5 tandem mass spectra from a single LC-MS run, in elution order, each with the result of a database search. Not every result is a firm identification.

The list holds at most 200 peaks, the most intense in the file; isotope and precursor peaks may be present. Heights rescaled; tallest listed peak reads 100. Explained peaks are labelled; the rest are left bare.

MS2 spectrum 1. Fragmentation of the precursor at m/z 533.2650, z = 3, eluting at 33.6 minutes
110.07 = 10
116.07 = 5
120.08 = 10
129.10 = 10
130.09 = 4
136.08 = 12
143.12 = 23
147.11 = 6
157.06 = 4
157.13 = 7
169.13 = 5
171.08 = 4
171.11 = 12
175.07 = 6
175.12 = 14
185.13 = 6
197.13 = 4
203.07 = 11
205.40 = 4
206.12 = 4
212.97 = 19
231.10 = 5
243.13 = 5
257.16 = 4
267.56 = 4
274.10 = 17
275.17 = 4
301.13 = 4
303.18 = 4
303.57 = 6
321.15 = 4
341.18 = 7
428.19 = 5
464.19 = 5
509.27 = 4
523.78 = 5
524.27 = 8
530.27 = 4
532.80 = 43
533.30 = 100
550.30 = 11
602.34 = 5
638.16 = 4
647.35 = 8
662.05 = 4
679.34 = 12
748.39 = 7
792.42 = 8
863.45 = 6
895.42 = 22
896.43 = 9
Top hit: no peptide assigned

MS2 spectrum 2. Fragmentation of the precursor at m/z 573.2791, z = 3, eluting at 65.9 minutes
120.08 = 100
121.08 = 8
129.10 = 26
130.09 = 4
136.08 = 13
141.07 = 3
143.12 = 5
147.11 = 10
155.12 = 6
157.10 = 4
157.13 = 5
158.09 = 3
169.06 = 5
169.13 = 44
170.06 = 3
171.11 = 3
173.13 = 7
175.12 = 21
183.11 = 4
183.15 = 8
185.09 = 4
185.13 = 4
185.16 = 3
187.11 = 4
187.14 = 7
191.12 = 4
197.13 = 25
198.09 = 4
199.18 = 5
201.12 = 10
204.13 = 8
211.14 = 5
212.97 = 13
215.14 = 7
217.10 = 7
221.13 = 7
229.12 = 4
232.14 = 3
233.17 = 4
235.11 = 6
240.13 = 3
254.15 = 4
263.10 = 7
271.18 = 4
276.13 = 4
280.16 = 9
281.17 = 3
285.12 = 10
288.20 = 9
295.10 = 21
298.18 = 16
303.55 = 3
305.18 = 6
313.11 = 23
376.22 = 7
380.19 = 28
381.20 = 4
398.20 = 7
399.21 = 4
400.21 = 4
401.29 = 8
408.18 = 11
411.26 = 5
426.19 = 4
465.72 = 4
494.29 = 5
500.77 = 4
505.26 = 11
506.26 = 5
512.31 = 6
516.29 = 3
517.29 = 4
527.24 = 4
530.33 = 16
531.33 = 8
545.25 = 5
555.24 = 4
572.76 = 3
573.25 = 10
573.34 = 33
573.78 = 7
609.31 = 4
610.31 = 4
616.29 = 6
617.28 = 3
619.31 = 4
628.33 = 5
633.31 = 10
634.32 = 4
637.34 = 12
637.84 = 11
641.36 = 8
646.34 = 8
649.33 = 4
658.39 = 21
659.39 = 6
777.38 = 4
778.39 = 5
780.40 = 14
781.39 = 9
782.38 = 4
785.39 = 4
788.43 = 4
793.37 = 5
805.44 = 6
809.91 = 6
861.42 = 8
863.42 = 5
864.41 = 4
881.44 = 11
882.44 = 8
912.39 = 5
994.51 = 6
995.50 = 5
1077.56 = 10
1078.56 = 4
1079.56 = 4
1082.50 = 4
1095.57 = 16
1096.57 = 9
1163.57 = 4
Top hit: not identified

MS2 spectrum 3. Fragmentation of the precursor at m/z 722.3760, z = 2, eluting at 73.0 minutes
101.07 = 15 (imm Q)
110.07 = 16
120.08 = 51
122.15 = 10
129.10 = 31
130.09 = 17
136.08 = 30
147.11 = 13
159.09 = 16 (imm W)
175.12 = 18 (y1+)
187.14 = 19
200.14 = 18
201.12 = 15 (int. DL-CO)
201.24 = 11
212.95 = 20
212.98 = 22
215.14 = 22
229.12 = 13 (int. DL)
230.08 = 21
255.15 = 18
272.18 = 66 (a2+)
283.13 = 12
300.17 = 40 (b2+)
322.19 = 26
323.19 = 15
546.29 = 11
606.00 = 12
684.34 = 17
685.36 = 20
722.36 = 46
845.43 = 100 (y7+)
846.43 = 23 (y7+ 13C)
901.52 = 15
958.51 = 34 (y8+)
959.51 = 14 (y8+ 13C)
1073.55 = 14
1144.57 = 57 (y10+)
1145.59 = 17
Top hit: WIADLPSMQLNR
P(correct): 0.90

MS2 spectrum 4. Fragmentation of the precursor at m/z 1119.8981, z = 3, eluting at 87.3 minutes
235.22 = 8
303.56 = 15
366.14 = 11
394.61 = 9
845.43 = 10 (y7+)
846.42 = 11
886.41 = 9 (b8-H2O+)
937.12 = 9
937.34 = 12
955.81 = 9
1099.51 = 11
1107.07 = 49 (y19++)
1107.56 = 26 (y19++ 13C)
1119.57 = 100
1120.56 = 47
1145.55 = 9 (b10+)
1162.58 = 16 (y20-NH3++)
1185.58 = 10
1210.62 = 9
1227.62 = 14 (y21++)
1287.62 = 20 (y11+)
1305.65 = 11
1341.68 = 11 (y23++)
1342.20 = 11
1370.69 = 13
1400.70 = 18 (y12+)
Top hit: LWSTMGLDLQPDLC[Propionamide]SLLIDDVIYHEAAVR
P(correct): 0.60

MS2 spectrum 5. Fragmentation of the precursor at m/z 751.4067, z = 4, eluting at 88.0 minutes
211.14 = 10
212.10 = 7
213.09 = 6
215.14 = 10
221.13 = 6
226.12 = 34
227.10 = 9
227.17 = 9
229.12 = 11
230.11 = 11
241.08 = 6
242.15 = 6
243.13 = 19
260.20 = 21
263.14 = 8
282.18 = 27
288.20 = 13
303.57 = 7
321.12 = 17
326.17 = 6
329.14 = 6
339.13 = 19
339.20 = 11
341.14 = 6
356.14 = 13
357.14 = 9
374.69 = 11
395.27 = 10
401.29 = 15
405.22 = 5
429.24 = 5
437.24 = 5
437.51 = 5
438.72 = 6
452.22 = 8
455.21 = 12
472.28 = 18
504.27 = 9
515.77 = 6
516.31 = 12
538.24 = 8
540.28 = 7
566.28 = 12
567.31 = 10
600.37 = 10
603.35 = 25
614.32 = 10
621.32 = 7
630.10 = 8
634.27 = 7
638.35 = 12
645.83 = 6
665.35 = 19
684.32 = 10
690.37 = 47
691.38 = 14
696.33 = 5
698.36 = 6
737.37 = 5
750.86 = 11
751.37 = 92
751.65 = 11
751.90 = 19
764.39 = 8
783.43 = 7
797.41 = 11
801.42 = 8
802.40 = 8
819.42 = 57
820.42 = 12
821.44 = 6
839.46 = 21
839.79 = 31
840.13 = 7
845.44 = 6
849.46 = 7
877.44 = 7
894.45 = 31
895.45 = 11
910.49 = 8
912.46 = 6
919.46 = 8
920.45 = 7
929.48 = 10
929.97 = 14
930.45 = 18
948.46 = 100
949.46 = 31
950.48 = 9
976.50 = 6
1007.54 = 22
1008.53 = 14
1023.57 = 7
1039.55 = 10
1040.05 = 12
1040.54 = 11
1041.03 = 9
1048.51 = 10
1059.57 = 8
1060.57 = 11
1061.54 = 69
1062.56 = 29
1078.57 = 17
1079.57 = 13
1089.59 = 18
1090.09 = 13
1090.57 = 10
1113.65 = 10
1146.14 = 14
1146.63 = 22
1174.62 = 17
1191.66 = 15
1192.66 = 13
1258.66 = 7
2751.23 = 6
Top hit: not identified
A peptide near this m/z would explain some peaks: ALPLPEEVTQILEESSDLIR, charge 3, m/z 751.40; its peaks: b3+ 282.18, y2+ 288.20, b4+ 395.27, y3+ 401.29, y4+ 516.31, y5+ 603.35, y6+ 690.37, y7+ 819.42, y8+ 948.46, y9+ 1061.54, b10+ 1078.57, b11+ 1191.66

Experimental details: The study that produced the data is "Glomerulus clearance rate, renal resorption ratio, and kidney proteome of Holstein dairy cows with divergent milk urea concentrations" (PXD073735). The sample derives from Bos taurus. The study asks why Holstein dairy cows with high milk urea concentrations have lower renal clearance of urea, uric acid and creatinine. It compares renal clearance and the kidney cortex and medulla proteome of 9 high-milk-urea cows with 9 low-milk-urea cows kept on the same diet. Sample details: strain: German Holstein; material: kidney cortex and medulla; medium: total mixed ration, 15% crude protein. The protease used was trypsin. Mass spectrometer: Q Exactive HF.